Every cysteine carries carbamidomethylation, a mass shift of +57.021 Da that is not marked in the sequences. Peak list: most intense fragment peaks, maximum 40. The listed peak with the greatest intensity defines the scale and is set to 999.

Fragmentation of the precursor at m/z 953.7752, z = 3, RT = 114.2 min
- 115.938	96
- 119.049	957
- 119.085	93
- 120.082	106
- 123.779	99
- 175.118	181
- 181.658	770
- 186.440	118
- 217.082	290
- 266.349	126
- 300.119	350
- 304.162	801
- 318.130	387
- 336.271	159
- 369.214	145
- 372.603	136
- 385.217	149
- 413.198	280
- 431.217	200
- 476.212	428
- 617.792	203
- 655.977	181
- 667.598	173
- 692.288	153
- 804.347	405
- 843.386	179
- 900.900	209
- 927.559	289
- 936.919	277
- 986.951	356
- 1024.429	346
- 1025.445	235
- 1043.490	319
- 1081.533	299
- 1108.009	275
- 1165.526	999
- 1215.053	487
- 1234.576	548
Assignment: TDTLVDELTADITNTPLGYGGVDGDER with a sodium ion in place of a proton (+21.982 Da); the site is not settled, probability 90%
Marked peaks: 1165.53 = y22^2+ | 304.16 = y2 | 1234.58 = y12 | 1215.05 = y23^2+ | 476.21 = y4 | 804.35 = y8 | 318.13 = b3 | 986.95 = y19^2+ | 300.12 = b3-18 | 1024.43 = y10 | 1043.49 = y20^2+ | 217.08 = b2 | 413.20 = b4-18 | 1108.01 = y21^2+ | 900.90 = y17^2+ | 617.79 = y12^2+ | 431.22 = b4 | 175.12 = y1 | 369.21 = TPLG internal

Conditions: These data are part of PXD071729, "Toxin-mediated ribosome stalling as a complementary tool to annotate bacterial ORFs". Material from Mycobacterium tuberculosis H37Rv was analysed. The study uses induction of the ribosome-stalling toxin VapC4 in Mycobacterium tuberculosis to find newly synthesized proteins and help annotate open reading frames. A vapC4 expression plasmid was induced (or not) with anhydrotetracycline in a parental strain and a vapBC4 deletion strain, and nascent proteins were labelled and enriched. Proteins were digested with trypsin. Mass spectrometer: Orbitrap Eclipse.